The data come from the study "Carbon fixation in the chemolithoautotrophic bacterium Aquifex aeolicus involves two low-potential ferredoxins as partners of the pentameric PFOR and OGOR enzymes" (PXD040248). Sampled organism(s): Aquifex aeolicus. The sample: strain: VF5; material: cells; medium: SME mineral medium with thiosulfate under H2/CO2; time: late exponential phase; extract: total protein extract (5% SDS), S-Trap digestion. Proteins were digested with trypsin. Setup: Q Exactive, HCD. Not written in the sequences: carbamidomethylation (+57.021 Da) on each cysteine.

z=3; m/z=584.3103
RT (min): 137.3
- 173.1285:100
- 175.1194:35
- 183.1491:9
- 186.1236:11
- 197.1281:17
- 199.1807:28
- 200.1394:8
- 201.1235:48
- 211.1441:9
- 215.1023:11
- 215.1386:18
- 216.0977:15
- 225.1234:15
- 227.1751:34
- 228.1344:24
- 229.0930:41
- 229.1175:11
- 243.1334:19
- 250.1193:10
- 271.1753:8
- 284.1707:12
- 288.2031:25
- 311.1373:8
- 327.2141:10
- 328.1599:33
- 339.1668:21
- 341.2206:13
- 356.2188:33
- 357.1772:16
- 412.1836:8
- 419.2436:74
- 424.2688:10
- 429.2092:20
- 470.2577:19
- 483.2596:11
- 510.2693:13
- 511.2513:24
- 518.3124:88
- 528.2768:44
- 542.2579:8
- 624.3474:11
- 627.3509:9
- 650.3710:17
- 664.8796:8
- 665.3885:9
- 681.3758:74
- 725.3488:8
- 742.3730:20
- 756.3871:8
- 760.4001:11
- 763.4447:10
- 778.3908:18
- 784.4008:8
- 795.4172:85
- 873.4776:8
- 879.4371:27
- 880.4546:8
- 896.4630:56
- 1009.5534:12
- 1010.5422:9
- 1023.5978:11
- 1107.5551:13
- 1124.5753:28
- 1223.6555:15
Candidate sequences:
#1 SINNVVDITNYVMLR | very strong, 99%
Mods: none
Molecular formula: C76H127N21O24S
Theoretical neutral mass: 1749.9084 Da
Mass error: +0.4 ppm
Share of listed intensity explained: 71%
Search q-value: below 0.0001
Source protein: Phenylalanine--tRNA ligase beta subunit (pheT, O67620)
Taxon: Aquifex aeolicus
Neutral mass: 1749.909 Da
Order not shown by the fragments: S1-I2
Annotation:
- 175.1194: y1
- 288.2031: y2
- 419.2436: y3
- 518.3124: y4
- 681.3758: y5
- 795.4172: y6
- 896.4630: y7
- 1009.5534: y8
- 1124.5753: y9
- 1223.6555: y10
- 201.1235: b2
- 429.2092: b4
- 528.2768: b5
- 627.3509: b6
- 742.3730: b7
- 271.1753: y2-NH3
- 778.3908: y6-NH3
- 879.4371: y7-NH3
- 1107.5551: y9-NH3
- 412.1836: b4-NH3
- 510.2693: b5-H2O
- 511.2513: b5-NH3
- 725.3488: b7-NH3
- 173.1285: a2
- 197.1281: internal IT-H2O
- 200.1394: internal IN-CO
- 215.1023: internal VD
- 215.1386: internal IT
- 216.0977: internal TN
- 228.1344: internal IN
- 229.0930: internal NN
- 229.1175: internal DI
- 328.1599: internal NNV